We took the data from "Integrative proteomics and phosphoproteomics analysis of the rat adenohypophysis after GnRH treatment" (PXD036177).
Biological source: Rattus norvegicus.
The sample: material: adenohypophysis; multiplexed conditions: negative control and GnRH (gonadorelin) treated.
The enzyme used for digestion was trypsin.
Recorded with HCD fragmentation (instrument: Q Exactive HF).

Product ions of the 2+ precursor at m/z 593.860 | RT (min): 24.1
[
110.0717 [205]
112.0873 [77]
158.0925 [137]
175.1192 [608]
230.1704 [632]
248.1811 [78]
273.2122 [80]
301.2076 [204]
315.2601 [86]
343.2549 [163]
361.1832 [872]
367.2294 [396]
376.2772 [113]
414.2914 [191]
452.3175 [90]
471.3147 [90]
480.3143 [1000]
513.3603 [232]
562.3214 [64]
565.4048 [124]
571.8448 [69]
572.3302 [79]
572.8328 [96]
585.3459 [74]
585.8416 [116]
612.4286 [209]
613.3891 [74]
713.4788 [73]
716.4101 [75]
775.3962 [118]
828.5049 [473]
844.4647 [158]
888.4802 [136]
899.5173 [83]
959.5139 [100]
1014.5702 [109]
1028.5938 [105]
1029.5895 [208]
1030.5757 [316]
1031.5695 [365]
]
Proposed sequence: [TMT6plex]-LQAAGTQLR - 99%
Formula: C48[13C]4H92N15[15N]O15 | Intensity explained: 27% | Bond coverage: 5 of 8 | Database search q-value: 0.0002 | Taxon: Rattus norvegicus
Fragment assignments: 175.12 y(1) | 716.41 y(7) | 844.46 y(8) | 343.25 b(1) | 471.31 b(2) | 613.39 b(4) | 899.52 b(7) | 158.09 y(1)-17 | 315.26 a(1) | 585.35 parent-17(2+) | 112.09 immonium R-17 | 230.17 tag ion
Apparently also in the isolation window: [TMT6plex]-AIVVTDGER (2+, m/z 594.84): 361.18 y(3) | 414.29 b(2) | 513.36 b(3) | 612.43 b(4) | 713.48 b(5) | 775.40 y(7) | 828.50 b(6) | 888.48 y(8) | 1014.57 b(8)